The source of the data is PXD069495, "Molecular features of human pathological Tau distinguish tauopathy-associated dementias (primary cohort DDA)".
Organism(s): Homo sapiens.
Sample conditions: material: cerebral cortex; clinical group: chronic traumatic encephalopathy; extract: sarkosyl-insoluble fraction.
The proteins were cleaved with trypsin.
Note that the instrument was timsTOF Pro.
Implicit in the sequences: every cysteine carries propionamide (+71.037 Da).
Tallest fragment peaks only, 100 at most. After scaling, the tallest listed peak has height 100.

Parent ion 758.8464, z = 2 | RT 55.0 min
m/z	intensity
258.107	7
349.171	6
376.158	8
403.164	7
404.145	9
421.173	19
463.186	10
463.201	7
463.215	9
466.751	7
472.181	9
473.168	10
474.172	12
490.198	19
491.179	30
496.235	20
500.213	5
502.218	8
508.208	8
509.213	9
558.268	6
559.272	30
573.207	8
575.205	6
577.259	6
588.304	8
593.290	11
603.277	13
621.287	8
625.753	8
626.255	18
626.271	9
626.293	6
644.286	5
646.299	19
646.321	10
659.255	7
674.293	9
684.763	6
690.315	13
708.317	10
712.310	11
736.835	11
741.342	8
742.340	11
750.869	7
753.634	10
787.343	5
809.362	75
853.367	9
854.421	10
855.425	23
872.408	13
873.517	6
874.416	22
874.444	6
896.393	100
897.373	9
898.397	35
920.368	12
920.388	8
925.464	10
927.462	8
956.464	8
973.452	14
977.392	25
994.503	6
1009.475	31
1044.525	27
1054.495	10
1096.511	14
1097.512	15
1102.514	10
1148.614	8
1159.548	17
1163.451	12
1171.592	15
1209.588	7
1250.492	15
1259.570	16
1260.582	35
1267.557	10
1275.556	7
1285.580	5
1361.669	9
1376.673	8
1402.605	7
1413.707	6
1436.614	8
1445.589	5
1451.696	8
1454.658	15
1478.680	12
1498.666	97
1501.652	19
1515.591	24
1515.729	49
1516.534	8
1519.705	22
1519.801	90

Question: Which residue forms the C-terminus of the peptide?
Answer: R, that is, arginine.

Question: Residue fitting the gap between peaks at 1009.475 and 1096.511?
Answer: Observed 87.036, residue mass 87.032, matched to serine (S).

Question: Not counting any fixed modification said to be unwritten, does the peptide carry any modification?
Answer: None.

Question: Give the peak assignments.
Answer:
* 349.17 = y2
* 496.24 = y3
* 712.31 = y5
* 809.36 = y6
* 896.39 = y7
* 1009.48 = y8
* 1096.51 = y9
* 1259.57 = y10
* 258.11 = b2
* 421.17 = b3
* 508.21 = b4
* 621.29 = b5
* 708.32 = b6
* 403.16 = b3-H2O
* 404.15 = b3-NH3
* 490.20 = b4-H2O
* 491.18 = b4-NH3
* 603.28 = b5-H2O
* 690.32 = b6-H2O
* 593.29 = a5
* 1097.51 = y9 isotope

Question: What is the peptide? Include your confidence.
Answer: QEYSISPTDFCR [near certain]